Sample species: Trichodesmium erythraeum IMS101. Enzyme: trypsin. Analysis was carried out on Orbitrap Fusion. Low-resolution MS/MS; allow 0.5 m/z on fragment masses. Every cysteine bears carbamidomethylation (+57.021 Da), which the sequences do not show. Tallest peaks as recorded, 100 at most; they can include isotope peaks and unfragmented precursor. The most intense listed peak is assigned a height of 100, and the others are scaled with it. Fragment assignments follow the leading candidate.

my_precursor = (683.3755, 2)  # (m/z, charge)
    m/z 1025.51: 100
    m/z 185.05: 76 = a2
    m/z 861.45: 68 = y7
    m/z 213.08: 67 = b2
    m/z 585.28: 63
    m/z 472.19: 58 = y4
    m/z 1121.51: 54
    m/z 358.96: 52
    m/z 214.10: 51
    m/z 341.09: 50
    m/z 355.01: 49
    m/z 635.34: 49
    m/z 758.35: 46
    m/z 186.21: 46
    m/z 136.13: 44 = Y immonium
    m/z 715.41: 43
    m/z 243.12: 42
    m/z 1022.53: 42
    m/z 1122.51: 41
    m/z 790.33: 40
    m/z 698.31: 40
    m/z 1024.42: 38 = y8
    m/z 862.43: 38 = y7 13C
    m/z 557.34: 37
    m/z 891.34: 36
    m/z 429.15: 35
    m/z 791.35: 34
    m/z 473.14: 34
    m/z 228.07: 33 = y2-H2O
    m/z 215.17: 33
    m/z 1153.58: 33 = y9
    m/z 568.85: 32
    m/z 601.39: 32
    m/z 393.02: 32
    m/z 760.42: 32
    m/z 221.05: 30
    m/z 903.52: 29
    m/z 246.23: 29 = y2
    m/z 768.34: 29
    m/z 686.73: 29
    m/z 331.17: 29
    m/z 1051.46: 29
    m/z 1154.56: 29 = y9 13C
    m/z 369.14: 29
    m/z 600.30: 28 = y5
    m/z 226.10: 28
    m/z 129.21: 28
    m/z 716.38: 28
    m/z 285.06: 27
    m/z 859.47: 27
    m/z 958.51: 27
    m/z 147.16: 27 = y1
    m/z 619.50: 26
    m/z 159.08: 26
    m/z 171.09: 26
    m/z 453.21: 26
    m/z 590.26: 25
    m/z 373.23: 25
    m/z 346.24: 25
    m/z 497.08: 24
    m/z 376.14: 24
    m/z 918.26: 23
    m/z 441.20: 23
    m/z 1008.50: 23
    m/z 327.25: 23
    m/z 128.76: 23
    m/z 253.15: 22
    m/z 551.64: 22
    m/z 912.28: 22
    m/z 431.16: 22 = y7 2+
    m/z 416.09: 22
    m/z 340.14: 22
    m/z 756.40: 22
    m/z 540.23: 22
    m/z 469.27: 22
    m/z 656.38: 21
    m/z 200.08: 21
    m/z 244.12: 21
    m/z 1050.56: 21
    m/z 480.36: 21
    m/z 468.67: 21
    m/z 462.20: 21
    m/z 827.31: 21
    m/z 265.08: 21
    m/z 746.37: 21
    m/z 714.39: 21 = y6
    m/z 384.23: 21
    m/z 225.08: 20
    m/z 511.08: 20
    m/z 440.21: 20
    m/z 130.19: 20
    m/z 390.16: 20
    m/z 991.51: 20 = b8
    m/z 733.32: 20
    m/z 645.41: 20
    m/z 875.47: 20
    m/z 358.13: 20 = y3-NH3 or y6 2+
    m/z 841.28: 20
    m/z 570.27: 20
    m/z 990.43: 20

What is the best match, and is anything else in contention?
VLEYFNKPEVK (firm, 99%)

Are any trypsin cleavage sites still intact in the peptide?
None present.

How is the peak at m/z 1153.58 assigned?
The annotation at m/z 1153.58 is y9, which stands for the last 9 residues (EYFNKPEVK), charge 1+.